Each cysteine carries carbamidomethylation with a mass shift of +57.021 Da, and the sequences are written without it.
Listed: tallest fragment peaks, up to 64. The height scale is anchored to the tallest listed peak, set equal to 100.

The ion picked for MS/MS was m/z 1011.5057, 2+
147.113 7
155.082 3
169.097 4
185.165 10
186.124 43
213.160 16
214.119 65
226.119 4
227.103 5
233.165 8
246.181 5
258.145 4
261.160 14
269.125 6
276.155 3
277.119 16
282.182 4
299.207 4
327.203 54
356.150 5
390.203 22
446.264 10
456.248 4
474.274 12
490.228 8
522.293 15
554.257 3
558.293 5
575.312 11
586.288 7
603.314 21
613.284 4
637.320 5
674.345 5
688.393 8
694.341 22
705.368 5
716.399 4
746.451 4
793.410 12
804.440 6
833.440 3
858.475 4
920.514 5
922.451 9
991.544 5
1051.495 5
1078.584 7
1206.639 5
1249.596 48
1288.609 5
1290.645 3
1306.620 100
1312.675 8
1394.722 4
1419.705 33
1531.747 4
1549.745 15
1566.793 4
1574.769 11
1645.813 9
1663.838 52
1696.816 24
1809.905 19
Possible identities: {"NVIFEIGPTEEVGDFEVK": "firm, 99%"}
Formula: C92H140N20O31
Mass error: -1.2 ppm
Intensity explained: 67%
Bond coverage: 14 of 17
From protein: Ras GTPase-activating-like protein IQGAP1 (Iqgap1, Q9JKF1)
Residues: 1587-1604
Stretches of unproven order: N1-V2, P8-T9, F15-E16
Fragment annotation: 147.113 -> y1; 246.181 -> y2; 522.293 -> y4; 637.320 -> y5; 694.341 -> y6; 793.410 -> y7; 922.451 -> y8; 1051.495 -> y9; 1249.596 -> y11; 1306.620 -> y12; 1419.705 -> y13; 214.119 -> b2; 327.203 -> b3; 474.274 -> b4; 603.314 -> b5; 716.399 -> b6; 1288.609 -> y12-H2O; 586.288 -> b5-NH3; 186.124 -> a2; 299.207 -> a3; 155.082 -> internal GP; 185.165 -> internal VI-CO; 213.160 -> internal VI; 233.165 -> internal IF-CO; 261.160 -> internal IF; 277.119 -> internal FE; 390.203 -> internal IFE; 613.284 -> internal PTEEVG

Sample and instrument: Species sampled: Mus musculus. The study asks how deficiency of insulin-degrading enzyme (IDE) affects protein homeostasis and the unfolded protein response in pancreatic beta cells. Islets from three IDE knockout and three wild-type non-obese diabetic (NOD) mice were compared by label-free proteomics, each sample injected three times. Proteolytic enzyme: trypsin. Instrument used: timsTOF. Charge deconvolution was applied to those fragments whose charge was readable.